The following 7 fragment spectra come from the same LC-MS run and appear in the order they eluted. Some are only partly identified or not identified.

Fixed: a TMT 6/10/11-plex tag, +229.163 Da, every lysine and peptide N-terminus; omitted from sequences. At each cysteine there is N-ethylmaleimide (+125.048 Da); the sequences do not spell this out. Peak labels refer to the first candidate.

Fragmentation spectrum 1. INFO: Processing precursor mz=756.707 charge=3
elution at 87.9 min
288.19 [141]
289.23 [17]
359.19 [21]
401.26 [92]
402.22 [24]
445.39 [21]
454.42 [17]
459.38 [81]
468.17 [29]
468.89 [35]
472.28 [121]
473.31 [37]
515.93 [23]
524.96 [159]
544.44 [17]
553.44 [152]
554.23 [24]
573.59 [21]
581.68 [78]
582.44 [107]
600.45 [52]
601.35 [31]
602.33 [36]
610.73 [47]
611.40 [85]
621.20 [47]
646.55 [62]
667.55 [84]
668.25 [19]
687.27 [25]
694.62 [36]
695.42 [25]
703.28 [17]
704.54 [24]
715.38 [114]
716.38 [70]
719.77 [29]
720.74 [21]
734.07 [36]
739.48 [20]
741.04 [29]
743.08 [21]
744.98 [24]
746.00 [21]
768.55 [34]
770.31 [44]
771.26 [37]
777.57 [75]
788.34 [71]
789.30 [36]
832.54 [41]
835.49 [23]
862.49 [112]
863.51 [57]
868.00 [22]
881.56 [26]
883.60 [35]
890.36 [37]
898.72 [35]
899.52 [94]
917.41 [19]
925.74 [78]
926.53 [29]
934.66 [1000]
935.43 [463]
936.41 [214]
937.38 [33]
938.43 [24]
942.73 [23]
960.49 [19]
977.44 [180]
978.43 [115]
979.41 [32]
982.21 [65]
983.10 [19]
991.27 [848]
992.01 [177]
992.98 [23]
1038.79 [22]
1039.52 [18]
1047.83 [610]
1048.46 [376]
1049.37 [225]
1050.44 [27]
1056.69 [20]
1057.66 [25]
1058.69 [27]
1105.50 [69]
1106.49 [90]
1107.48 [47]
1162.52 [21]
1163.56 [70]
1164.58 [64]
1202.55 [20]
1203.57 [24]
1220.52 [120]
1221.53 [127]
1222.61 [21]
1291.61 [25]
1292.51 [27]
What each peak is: y2 +LR (288.19), y3 +L (401.26), y4 +A (472.28), y5 +Q (600.45), y6 +D (715.38), y7 +F (862.49), y8 +D (977.44), y9 +E (1106.49), y10 +G (1163.56), y11 +G (1220.52), y11++ (610.73), y12++ +L (667.55), y13++ +F (741.04), b5 (687.27), b6 +T (788.34), b8 +FL (1048.46), b8++ (524.96), b9 +G (1105.50), b9++ (553.44), b10 +G (1162.52), b11 +E (1291.61), b16++ (934.66), b17++ +L (991.27), b18++ +L (1047.83), b6-H2O (770.31), y3 iso1 (402.22), y4 iso1 (473.31), y6 iso1 (716.38), b6 iso1 (789.30), y7 iso1 (863.51), y8 iso1 (978.43), b8 iso1 (1049.37), y9 iso1 (1107.48), y10 iso1 (1164.58)
Sequences that fit:
#1 STN[Ammonia-loss]GDTFLGGEDFDQALLR	moderate, 70%
Neutral mass: 2267.099 Da

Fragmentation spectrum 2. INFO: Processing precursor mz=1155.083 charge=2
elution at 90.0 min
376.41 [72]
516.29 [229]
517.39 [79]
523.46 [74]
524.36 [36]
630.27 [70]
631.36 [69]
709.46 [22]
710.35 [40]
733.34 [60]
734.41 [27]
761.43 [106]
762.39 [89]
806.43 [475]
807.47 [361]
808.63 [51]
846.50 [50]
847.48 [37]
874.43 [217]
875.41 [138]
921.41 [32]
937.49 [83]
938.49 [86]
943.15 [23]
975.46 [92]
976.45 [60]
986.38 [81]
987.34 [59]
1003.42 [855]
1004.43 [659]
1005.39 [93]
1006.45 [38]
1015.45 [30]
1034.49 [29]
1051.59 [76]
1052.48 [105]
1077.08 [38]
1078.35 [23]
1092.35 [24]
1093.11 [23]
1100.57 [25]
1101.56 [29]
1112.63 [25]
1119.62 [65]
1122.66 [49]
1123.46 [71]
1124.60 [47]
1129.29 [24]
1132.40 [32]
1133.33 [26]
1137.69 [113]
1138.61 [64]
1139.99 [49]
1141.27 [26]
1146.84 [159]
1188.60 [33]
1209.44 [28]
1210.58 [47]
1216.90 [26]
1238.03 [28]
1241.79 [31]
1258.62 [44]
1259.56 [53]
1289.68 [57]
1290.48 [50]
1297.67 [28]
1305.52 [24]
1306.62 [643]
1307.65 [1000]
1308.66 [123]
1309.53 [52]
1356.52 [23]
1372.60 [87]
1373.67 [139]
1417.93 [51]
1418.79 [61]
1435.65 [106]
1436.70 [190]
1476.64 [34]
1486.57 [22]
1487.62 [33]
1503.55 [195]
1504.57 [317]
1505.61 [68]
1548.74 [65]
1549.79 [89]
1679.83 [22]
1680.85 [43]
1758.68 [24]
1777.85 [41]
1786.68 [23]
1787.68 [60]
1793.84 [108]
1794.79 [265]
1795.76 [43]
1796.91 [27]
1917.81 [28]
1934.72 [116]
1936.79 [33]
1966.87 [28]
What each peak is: y3 +WFK (709.46), y4 +P (806.43), y5 +M (937.49), y6 +N (1051.59), y7 +A (1122.66), y9 +PS (1306.62), y10 +E (1435.65), y11 +L (1548.74), y12 +M (1679.83), y13 +N (1793.84), b3 +NGD (516.29), b4 +N (630.27), b5 +M (761.43), b6 +L (874.43), b7 +E (1003.42), b8 +P (1100.57), b10 +SA (1258.62), b11 +N (1372.60), b12 +M (1503.55), b14 +PW (1786.68), y6-NH3 (1034.49), y9-NH3 (1289.68), b7-NH3 (986.38), b12-NH3 (1486.57), a5 (733.34), a7 (975.46), parent-NH3++ (1146.84), b3 iso1 (517.39), b6 iso1 (875.41), b7-NH3 iso1 (987.34), b7 iso1 (1004.43), y9-NH3 iso1 (1290.48)
Sequences that fit:
#1 NGDNMLEPSANMPWFK	very high, 99%
Chemical formula: C97[13C]8H159N23[15N]2O29S2
Calculated mass: 2308.1386 Da
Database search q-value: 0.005
Neutral mass: 2308.151 Da

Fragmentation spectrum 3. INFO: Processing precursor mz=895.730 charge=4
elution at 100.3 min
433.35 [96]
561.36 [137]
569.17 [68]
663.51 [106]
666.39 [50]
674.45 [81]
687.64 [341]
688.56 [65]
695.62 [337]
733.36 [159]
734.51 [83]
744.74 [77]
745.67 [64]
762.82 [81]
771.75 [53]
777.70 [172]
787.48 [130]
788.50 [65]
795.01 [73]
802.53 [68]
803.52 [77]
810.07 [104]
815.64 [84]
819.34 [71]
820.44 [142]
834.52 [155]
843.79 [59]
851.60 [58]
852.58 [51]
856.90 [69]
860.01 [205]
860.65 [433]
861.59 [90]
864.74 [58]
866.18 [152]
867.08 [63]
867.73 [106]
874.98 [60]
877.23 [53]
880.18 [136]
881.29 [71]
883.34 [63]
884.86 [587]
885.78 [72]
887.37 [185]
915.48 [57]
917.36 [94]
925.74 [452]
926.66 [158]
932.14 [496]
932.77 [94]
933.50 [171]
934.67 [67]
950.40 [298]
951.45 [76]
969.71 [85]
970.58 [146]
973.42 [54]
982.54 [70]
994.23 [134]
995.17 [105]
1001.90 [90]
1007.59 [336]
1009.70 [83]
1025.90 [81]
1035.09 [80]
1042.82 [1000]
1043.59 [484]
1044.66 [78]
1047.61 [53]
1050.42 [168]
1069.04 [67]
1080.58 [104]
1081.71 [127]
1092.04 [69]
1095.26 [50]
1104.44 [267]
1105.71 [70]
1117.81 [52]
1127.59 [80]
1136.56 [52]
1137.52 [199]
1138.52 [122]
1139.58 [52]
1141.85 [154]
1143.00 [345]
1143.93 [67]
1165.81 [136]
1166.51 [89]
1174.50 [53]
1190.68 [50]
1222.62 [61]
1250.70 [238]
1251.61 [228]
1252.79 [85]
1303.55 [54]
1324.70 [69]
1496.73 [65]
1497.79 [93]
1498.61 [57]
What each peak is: y2 +GK (433.35), y3 +Q (561.36), y4 +I (674.45), y5 +L (787.48), y8++ +NKD (687.64), y11++ +TED (860.01), y13++ +HM[Oxidation] (1001.90), y14++ +P (1050.42), b4 (733.36), b5 +S (820.44), b7 +IF (1080.58), b8 +G (1137.52), b9 +L (1250.70), b12++ +CPH (856.90), b6-H2O (915.48), b6 or y12++ (933.50), b4 iso1 (734.51), y5 iso1 (788.50), b8 iso1 (1138.52), b9 iso1 (1251.61)
Sequences that fit:
#1 FIQDSIFGLCPHM[Oxidation]TEDNKDLIQGK as its M+2 isotope	moderate, 80%
#2 FIQDSIFGLCP[Oxidation]HMTEDNKDLIQGK as its M+2 isotope	very low, 20%
Neutral mass: 3578.891 Da (M+2 peak)

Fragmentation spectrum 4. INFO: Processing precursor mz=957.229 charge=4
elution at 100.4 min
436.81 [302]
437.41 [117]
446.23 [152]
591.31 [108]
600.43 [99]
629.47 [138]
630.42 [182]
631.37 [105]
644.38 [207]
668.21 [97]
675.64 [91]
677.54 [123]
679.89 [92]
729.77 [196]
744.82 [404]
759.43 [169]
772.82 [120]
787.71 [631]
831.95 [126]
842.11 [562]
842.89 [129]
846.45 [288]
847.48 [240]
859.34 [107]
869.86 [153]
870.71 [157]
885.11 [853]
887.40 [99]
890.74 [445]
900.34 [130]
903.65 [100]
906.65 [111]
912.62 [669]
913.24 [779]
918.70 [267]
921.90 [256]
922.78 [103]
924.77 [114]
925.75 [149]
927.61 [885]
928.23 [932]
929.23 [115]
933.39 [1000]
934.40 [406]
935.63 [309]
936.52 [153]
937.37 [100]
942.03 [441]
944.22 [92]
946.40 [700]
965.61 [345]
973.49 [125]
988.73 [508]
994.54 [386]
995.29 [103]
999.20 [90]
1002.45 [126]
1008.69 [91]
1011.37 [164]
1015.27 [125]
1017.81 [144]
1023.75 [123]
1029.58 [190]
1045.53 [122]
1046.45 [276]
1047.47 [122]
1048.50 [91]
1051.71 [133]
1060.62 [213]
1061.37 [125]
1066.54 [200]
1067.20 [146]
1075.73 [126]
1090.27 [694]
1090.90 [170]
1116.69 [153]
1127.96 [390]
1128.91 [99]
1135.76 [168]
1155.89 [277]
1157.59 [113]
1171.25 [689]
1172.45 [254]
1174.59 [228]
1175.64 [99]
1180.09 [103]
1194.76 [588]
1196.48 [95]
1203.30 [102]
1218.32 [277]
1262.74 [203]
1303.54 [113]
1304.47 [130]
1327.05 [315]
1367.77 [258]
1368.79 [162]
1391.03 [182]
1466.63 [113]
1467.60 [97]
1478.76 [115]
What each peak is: y4 (446.23), y7 +EAL (759.43), y8 +S (846.45), y9 +S (933.39), y10 +L (1046.45), y11 +Q (1174.59), y12 +E (1303.54), y13 +Y (1466.63), y19++ (1090.90), y24+++ (942.03), b4++ (436.81), b8++ (679.89), y11-NH3 (1157.59), y6 or a2 (630.42), y9 iso1 (934.40), y10 iso1 (1047.47), y11 iso1 (1175.64), y13 iso1 (1467.60)
Sequences that fit:
#1 AKVDEFPLCGHM[Oxidation]VSDEYEQLSSEALEAAR as its M+2 isotope	high, 95%
Chemical formula: C160[13C]8H261N39[15N]2O56S2
Calculated mass: 3822.8486 Da
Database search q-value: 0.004
Neutral mass: 3824.887 Da (M+2 peak)

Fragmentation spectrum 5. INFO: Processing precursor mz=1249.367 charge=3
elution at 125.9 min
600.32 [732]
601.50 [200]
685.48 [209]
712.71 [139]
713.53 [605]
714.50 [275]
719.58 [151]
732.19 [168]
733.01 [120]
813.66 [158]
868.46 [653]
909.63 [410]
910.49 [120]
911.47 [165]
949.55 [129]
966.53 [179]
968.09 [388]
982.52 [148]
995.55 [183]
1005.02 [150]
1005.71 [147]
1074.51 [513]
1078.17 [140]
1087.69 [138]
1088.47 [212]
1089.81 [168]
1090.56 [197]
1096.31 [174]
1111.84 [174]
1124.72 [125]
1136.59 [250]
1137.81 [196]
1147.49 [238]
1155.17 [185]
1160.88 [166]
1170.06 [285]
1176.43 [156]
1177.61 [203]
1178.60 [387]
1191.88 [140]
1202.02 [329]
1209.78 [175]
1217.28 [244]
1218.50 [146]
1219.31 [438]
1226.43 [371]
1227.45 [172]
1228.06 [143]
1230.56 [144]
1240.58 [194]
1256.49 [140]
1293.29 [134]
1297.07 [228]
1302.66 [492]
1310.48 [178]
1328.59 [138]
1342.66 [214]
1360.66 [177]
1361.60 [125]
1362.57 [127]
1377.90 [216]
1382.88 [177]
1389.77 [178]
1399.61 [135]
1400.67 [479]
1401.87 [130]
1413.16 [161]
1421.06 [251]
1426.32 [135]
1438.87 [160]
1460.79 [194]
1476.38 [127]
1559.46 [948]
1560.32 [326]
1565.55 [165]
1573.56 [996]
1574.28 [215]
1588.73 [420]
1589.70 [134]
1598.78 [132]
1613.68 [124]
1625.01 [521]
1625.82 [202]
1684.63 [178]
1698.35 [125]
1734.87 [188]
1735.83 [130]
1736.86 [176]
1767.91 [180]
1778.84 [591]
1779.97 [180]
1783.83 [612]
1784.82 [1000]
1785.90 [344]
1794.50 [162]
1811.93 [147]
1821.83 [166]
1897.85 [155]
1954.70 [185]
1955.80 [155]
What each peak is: y6 (1191.88), y11 (1734.87), y13++ +IS (968.09), y15++ +PD (1074.51), y17++ +GF (1176.43), y18++ +Q (1240.58), y25++ (1573.56), b4 (600.32), b8 (982.52), b10 +NL (1209.78), b14 (1598.78), b22++ (1228.06), b22-H2O++ (1219.31), b4 iso1 (601.50), y11 iso1 (1735.83)
Sequences that fit:
#1 LAADPSVVNLGQGFPDISPPSYVKEELSK as its M+1 isotope	high, 90%
Chemical formula: C162[13C]12H277N36[15N]3O51
Calculated mass: 3744.0594 Da
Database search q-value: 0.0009
Neutral mass: 3745.079 Da (M+1 peak)

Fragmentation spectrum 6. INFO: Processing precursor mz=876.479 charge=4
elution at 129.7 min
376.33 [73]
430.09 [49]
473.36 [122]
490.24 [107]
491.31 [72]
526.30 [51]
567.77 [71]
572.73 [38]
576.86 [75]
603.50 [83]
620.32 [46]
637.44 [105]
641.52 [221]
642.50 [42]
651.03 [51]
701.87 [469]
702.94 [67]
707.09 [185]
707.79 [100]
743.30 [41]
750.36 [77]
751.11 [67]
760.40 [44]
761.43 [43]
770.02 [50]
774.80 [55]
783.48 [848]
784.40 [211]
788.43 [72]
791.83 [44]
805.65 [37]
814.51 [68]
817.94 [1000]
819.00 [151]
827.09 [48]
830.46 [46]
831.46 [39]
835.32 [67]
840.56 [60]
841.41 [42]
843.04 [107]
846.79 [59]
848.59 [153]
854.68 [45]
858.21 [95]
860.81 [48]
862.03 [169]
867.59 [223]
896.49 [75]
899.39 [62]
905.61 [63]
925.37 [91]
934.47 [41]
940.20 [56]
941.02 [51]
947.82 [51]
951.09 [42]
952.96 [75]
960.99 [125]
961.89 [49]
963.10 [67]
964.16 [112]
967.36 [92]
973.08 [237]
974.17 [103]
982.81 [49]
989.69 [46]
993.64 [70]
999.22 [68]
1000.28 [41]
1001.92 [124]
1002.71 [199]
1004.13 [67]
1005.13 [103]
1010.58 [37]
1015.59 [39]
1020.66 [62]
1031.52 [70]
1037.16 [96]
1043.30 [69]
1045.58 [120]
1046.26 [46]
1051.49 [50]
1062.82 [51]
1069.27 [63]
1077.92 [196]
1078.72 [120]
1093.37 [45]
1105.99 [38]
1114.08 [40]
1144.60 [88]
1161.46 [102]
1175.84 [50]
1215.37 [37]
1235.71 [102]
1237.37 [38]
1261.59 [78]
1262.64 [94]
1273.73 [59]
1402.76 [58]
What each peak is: y1 +K (376.33), y2 +N (490.24), y3 +I (603.50), y5 +NA (788.43), y7 +NL (1015.59), y17++ (1001.92), y18++ +S (1045.58), b9 (1051.49), b12++ +TFL (707.09), y2-NH3 (473.36), a7 (867.59)
Sequences that fit:
#1 TVPPAVTGVTFLSGGQSEEEASINLNAINK as its M+1 isotope	moderate, 65%
#2 TVPPAVTGVTFLSGGQ[Deamidated]SEEEASINLNAINK	very low, 15%
Neutral mass: 3501.887 Da (M+1 peak)

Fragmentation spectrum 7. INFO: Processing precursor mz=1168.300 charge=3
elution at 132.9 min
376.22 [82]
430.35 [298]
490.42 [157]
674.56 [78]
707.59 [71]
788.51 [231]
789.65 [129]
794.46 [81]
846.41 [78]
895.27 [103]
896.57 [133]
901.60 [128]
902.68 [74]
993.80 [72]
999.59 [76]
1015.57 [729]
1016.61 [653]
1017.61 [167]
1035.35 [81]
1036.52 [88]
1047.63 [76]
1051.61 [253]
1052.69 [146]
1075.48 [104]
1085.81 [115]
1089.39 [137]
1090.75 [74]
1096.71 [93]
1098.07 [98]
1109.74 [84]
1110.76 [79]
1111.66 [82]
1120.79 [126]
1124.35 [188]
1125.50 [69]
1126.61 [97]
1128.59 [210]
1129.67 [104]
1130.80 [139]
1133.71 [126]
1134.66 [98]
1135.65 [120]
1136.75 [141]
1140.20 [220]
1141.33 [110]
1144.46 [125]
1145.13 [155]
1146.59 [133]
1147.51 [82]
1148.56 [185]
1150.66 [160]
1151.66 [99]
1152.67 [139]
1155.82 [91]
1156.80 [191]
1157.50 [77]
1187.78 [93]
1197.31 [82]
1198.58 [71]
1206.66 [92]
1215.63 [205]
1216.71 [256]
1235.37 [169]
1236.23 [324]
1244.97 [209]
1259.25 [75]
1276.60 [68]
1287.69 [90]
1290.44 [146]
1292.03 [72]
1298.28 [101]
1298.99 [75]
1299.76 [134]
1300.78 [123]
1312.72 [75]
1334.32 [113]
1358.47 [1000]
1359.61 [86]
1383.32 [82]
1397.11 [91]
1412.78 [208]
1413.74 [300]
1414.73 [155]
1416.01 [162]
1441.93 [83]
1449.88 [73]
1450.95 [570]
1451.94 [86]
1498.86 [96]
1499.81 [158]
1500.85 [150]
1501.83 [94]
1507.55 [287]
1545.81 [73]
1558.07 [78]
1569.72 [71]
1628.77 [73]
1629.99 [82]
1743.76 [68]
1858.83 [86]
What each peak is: y1 +K (376.22), y2 +N (490.42), y4 +AI (674.56), y5 +N (788.51), y6 +L (901.60), y7 +N[Deamidated] (1016.61), y8 +I (1129.67), y9 +S (1216.71), y10 +A (1287.69), y12 +EE (1545.81), y22++ (1276.60), b2 +TV (430.35), b6 (794.46), b9 +TGV (1051.61), b10 +T (1152.67), b11 +F (1299.76), b12 +L (1412.78), b13 +S (1499.81), b22++ (1187.78), b25++ +IN[Deamidated]L (1358.47), b27++ +NA (1450.95), b28++ +I (1507.55), y7-NH3 (999.59), y8-H2O (1111.66), b23-H2O++ (1235.37), b27-H2O++ (1441.93), y5 iso1 (789.65), y6 iso1 (902.68), y7 iso1 (1017.61), b9 iso1 (1052.69), b11 iso1 (1300.78), b13 iso1 (1500.85)
Sequences that fit:
#1 TVPPAVTGVTFLSGGQSEEEASIN[Deamidated]LNAINK	low, 60%
#2 TVPPAVTGVTFLSGGQSEEEASINLN[Deamidated]AINK	very low, 15%
#3 TVPPAVTGVTFLSGGQ[Deamidated]SEEEASINLNAINK	very low, 10%
Neutral mass: 3501.878 Da

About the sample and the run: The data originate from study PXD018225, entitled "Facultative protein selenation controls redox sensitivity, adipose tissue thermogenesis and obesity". The sample under study is from Mus musculus. The study developed a mass spectrometric method to detect selenium incorporated into proteins in place of sulfur, focusing on thermogenic adipose tissue in mice. It examined facultative selenocysteine incorporation at cysteine sites such as UCP1 C253 and the effect of dietary selenium supplementation. Cleavage enzyme: trypsin. Setup: LTQ Orbitrap Velos, CID. Expect fragment mass errors of up to 0.5 m/z.